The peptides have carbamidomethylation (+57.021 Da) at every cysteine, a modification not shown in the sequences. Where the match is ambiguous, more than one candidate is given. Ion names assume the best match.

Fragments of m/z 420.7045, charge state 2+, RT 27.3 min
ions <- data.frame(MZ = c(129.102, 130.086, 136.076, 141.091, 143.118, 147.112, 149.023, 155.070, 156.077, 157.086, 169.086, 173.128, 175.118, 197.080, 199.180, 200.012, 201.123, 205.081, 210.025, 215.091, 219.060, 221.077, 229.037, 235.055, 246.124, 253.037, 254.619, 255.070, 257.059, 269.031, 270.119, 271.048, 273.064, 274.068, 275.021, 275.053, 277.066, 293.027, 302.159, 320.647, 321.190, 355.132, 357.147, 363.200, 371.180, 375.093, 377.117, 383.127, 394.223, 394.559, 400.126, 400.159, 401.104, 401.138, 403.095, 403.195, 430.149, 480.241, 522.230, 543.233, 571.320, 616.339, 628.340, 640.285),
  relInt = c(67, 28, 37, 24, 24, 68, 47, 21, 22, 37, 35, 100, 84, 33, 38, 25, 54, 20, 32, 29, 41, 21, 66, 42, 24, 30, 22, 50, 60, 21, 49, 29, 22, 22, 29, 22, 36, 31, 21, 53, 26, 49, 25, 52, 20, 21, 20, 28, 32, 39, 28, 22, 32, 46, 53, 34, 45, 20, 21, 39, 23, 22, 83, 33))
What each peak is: 173.128 = a2 | 201.123 = b2 | 270.119 = y2 | 320.647 = y5^2+ | 430.149 = y3 | 543.233 = y4 | 640.285 = y5
Suggested sequence: ISPLCHN
Certainty: possible
Measured neutral mass: 839.394 Da

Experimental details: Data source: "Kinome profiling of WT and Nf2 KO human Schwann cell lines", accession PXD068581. The sample was obtained from Homo sapiens. The proteins had been digested by trypsin. Note that the data were acquired on Q Exactive HF with HCD fragmentation.